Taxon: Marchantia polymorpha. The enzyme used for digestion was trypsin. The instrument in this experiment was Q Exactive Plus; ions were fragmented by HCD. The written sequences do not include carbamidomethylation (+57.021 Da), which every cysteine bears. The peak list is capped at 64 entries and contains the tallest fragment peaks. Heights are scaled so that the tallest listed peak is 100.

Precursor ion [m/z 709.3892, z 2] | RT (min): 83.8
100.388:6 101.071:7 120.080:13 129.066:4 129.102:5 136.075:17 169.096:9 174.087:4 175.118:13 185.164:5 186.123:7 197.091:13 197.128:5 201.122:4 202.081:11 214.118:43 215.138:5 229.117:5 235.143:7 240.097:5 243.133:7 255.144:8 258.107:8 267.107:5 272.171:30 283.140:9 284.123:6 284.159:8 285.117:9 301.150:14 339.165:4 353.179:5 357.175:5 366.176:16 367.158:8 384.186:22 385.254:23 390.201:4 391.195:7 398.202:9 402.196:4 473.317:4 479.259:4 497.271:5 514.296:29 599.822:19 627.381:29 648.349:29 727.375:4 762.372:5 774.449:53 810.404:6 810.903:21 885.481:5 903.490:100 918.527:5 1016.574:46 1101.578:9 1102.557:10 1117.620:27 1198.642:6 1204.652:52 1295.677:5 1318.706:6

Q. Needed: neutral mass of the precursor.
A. First m/z − 1.00728, then × 2: 1416.764 Da.

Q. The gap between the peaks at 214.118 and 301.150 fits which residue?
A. Measured gap 87.032 versus residue mass 87.032: a match to serine (S).

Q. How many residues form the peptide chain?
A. Residues: 12.

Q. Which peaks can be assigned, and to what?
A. 175.118 (y1+ +R) | 272.171 (y2+ +P) | 385.254 (y3+ +L) | 514.296 (y4+ +E) | 627.381 (y5+ +I) | 774.449 (y6+ +F) | 903.490 (y7+ +E) | 1016.574 (y8+ +I) | 1117.620 (y9+ +T) | 1204.652 (y10+ +S) | 1318.706 (y11+ +N) | 214.118 (b2+ +VN) | 301.150 (b3+ +S) | 402.196 (b4+ +T) | 255.144 (y2-NH3+) | 885.481 (y7-H2O+) | 197.091 (b2-NH3+) | 283.140 (b3-H2O+) | 284.123 (b3-NH3+) | 384.186 (b4-H2O+) | 497.271 (b5-H2O+) | 186.123 (a2+) | 174.087 (int. NS-CO) | 197.128 (int. TI-H2O) | 202.081 (int. NS) | 215.138 (int. TI) | 243.133 (int. IE) | 390.201 (int. IEF) | 120.080 (F immonium)

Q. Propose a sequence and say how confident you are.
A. VNSTIEFIELPR
Certainty: secure, 99%
Could also be: nothing close

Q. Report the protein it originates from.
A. Uncharacterized protein (AXG93_777s1030, A0A176VRW4), residues 369 to 380.